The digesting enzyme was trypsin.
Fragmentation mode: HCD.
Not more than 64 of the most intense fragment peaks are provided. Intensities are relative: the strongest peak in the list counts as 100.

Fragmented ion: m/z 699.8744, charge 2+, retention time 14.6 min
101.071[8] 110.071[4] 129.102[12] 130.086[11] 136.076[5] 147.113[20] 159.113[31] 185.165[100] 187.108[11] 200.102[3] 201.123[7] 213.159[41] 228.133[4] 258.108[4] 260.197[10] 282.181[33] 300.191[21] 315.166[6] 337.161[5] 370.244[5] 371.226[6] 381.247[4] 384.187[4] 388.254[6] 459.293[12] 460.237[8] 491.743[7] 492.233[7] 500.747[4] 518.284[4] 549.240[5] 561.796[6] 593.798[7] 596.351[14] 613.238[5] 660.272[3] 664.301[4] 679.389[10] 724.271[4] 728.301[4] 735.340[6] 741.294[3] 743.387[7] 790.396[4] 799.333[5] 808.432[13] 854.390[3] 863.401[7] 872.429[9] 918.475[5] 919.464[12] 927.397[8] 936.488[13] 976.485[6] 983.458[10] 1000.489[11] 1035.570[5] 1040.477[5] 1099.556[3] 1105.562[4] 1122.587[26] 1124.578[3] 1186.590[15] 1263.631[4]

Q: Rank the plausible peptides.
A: VISVQEM[Oxidation]HAQIK
Est. probability: 99%

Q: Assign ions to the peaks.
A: 101.071 (imm Q) | 110.071 (imm H) | 129.102 (y1-H2O) | 130.086 (y1-NH3) | 147.113 (y1) | 159.113 (int(SV-CO)) | 185.165 (a2) | 187.108 (int(SV)) | 200.102 (int(AQ)) | 201.123 (int(IS)) | 213.159 (b2) | 228.133 (int(VQ)) | 258.108 (int(QE)) | 260.197 (y2) | 282.181 (b3-H2O) | 300.191 (b3) | 315.166 (int(SVQ)) | 337.161 (int(HAQ)) | 370.244 (y3-H2O) | 371.226 (y3-NH3) | 381.247 (b4-H2O) | 388.254 (y3) | 459.293 (y4) | 491.743 (y8-H2O(2+)) | 492.233 (y8-NH3(2+)) | 500.747 (y8(2+)) | 561.796 (y10-CH4SO(2+)) | 593.798 (y10(2+)) | 596.351 (y5) | 679.389 (y6-CH4SO) | 743.387 (y6) | 808.432 (y7-CH4SO) | 872.429 (y7) | 936.488 (y8-CH4SO) | 983.458 (y8-NH3) | 1000.489 (y8) | 1099.556 (y9) | 1122.587 (y10-CH4SO) | 1186.590 (y10)

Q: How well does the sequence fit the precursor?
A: Calculated m/z 699.8741 implies an error of +0.4 ppm.

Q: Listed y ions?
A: y1, y2, y3, y4, y5, y6, y7, y8, y9 and y10.

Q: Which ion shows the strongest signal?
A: Assignment for m/z 185.165: a2, i.e. the first 2 residues (VI), charge 1+, minus CO.